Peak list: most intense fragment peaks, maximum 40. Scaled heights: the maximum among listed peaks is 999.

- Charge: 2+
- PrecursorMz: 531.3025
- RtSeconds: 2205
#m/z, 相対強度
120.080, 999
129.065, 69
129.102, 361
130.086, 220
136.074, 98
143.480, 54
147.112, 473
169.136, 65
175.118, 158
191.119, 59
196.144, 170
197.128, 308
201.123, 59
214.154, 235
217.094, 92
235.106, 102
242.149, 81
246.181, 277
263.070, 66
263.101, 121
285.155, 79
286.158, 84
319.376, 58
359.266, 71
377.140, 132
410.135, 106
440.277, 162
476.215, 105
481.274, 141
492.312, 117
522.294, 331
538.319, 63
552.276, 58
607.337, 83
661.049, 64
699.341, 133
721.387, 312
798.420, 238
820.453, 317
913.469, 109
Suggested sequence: QIVNDFVVK
Estimated confidence: secure, 99%
Monoisotopic mass: 1060.5917 Da; Precursor error: -1.2 ppm; Bond coverage: 6 of 8; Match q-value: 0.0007; Taxon: Caenorhabditis elegans; Observed mass: 1060.590 Da
Labelled peaks: 120.080 -> imm(F), 129.102 -> y1-H2O, 130.086 -> y1-NH3, 147.112 -> y1, 214.154 -> a2, 235.106 -> DF-CO internal, 242.149 -> b2, 246.181 -> y2, 263.101 -> DF internal, 476.215 -> VNDF internal, 492.312 -> y4, 522.294 -> p-H2O(2+), 552.276 -> b5-H2O, 607.337 -> y5, 699.341 -> b6-H2O, 721.387 -> y6, 798.420 -> b7-H2O, 820.453 -> y7

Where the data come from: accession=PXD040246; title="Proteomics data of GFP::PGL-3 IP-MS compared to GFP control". The sample under study is from Caenorhabditis elegans. Recorded for this sample: material: embryos; treatment: heat stress (26 °C); extract: GFP-Trap immunoprecipitation. Digestion protease: trypsin. Instrument: Orbitrap Exploris 480, HCD.